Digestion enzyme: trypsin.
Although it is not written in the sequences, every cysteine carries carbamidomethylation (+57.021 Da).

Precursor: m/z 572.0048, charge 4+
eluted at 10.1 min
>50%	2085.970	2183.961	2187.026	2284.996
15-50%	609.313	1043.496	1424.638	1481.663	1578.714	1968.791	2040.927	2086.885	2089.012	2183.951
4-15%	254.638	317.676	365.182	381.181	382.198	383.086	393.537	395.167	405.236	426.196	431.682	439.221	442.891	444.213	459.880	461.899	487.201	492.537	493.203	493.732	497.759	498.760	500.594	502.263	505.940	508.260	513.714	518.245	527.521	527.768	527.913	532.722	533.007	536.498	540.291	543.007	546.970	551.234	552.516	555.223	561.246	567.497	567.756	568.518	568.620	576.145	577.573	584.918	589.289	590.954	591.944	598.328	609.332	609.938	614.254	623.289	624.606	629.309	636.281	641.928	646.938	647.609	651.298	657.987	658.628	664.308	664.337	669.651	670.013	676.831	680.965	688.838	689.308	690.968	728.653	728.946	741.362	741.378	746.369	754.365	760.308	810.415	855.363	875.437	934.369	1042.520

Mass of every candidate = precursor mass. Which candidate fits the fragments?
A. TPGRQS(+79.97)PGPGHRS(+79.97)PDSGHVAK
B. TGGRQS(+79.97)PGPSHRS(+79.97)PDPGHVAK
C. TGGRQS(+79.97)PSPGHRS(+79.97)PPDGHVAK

Answer: A
Matched ions (b and y): 12 for A, 3 for B and 3 for C.

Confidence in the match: almost certain, 98%
Assignments:
* 2284.996 = prec+
* 2085.970 = y20-H3PO4+
* 1424.638 = y13+
* 1578.714 = y15+
* 1043.496 = y20-H3PO4++
* 2183.951 = y20+
* 609.313 = b6-H3PO4+
* 1968.791 = b18+
* 2040.927 = b20-H3PO4+
* 1481.663 = y14+
* 2086.885 = y19+
* 810.415 = y8+
* 689.308 = b13-H3PO4++
* 728.653 = y20+++
* 598.328 = y6+
* 540.291 = b5+
* 567.756 = prec-NH3++++
* 567.497 = prec-H2O++++
* 664.308 = y12++
* 492.537 = b13+++
* 527.768 = b11-H3PO4++
* 382.198 = b8-H3PO4++